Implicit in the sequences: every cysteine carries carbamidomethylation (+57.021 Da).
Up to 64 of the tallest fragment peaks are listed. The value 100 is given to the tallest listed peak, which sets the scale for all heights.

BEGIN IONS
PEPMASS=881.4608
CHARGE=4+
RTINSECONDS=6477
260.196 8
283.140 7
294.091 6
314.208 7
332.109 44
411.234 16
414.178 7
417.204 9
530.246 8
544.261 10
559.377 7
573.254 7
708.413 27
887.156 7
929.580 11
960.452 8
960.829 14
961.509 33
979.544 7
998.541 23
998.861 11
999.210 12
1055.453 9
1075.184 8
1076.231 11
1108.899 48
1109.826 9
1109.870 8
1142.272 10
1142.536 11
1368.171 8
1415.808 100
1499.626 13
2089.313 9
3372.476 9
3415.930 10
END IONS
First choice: VVTDDIGASYYRPEMPNAKPEFIDALATVVLK [uncertain, 60%]; alternatively another sequence or form [uncertain, 40%]
Peak labels: 260.196 y2, 559.377 y5, 929.580 y9, 1415.808 y13, 708.413 y13^2, 960.829 y26^3, 998.541 y27^3, 1108.899 y30^3, 530.246 b5, 283.140 int(PNA), 332.109 int(TDD), 411.234 int(PNAK), 414.178 int(MPNA)

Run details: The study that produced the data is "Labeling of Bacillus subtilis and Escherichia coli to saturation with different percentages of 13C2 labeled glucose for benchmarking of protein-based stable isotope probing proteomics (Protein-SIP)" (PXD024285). Organisms in this study: Escherichia coli and Bacillus subtilis subsp. subtilis 6051-HGW. Cell pellets lysed in SDS/DTT buffer at 95 °C, FASP tryptic digestion; 400-800 ng peptides on C18 precolumn and 50 cm PepMap C18 column, 140 min gradient, Q Exactive Plus, MS1 resolution 70,000, data-dependent MS/MS. Recorded for this sample: strain: ATCC 6051; material: cells; medium: Bacillus minimal medium with glucose; treatment: glucose-2-13C labeling; dose: 0% 13C2 glucose (natural abundance). Protein digestion was performed with trypsin. The instrument in this experiment was Q Exactive Plus; ions were fragmented by HCD.